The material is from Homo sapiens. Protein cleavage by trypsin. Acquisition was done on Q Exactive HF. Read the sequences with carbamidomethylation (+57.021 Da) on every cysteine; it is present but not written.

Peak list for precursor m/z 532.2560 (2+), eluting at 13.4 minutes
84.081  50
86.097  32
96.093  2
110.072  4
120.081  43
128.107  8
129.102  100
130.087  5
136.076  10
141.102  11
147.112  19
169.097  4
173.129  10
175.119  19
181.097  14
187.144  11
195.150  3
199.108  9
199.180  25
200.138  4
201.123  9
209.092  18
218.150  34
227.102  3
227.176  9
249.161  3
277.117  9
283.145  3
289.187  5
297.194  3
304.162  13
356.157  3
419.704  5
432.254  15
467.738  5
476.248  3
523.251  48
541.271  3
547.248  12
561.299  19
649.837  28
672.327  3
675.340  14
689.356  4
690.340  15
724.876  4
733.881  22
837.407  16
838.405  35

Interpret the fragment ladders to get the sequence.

The precursor ion (m/z 532.2560, charge 2+) has a neutral mass of 1062.497 Da.

y series, reading in from the C-terminus, initial value water plus a proton (19.018):
y1 175.119: +156.101 = R
y2 304.162: +129.043 = possibly E
y3 432.254: +128.092 = K
y4 561.299: +129.045 = E
y5 690.340: +129.041 = E
y6 837.407: +147.067 = F
The gap from the last y ion to the whole peptide (MH+) is 226.10, which corresponds to possibly E + P (order not shown)

Reading, N- to C-terminus: [gap 226.10]FEEK[gap 129.043]R (unresolved stretches are given as masses).

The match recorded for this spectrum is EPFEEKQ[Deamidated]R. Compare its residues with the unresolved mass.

EP accounts for the 226.10 gap (calc. 226.095).
Q[Deamidated] accounts for the 129.043 gap (calc. 129.043).
Whole peptide: calculated 1062.498 Da, measured 1062.497.

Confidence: confident
Identified fragments:
84.081	imm. K-NH3
120.081	imm. F
175.119	y1+
199.108	a2+
209.092	b2-H2O+
227.102	b2+
304.162	y2+
356.157	b3-H2O+
432.254	y3+
467.738	y7++
523.251	precursor-H2O++
561.299	y4+
672.327	y5-H2O+
690.340	y5+
837.407	y6+